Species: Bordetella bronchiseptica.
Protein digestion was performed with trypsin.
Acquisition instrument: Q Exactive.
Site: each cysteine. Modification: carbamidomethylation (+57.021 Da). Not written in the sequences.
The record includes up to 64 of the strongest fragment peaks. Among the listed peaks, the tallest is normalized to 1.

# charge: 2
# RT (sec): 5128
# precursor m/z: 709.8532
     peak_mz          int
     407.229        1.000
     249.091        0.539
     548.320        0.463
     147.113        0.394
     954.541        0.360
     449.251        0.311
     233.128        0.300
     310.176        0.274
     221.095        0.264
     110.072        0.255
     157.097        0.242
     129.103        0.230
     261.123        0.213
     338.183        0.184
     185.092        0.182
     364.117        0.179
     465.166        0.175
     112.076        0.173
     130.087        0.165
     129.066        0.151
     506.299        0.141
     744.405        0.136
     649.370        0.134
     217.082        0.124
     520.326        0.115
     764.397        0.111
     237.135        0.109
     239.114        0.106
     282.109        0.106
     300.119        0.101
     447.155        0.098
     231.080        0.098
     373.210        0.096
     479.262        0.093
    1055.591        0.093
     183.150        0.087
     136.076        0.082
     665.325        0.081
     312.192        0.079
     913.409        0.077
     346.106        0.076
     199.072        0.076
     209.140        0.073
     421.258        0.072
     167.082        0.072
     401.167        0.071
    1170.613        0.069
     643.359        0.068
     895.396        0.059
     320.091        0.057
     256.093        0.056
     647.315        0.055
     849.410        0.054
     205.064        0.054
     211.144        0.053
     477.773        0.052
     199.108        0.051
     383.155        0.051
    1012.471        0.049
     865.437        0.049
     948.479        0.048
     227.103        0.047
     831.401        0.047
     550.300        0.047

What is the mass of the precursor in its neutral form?
Evaluating 2 × (m/z − 1.00728) gives 1417.692 Da.

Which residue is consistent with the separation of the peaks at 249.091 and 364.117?
The gap is 115.026, which matches aspartate (D), residue mass 115.027.

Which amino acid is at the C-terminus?
K, lysine.

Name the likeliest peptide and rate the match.
M[Oxidation]TDTPITHVPYK
Posterior probability: 99%
Runners-up: none found

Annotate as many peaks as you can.
110.072 = immonium H | 129.103 = y1-H2O | 130.087 = y1-NH3 | 136.076 = immonium Y | 147.113 = y1 | 183.150 = int PI-CO | 185.092 = b2-CH4SO | 199.072 = int TD-H2O | 199.108 = int TP | 209.140 = int HV-CO | 211.144 = int PI | 217.082 = int TD | 221.095 = a2 | 231.080 = b2-H2O | 233.128 = int PY-CO | 237.135 = int HV | 239.114 = int TH | 249.091 = b2 | 261.123 = int PY | 300.119 = b3-CH4SO | 310.176 = y2 | 312.192 = int TPI | 338.183 = int THV | 346.106 = b3-H2O | 364.117 = b3 | 401.167 = b4-CH4SO | 407.229 = y3 | 447.155 = b4-H2O | 449.251 = int PITH | 465.166 = b4 | 477.773 = y8²⁺ | 506.299 = y4 | 548.320 = int PITHV | 643.359 = y5 | 744.405 = y6 | 849.410 = b8-CH4SO | 895.396 = b8-H2O | 913.409 = b8 | 948.479 = b9-CH4SO | 954.541 = y8 | 1012.471 = b9 | 1055.591 = y9 | 1170.613 = y10

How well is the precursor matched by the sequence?
We calculate m/z 709.8529, so the error is +0.5 ppm.

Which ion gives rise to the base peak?
It is y3 at m/z 407.229: the last 3 residues (PYK), charge 1+.

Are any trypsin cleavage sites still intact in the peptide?
No site was missed.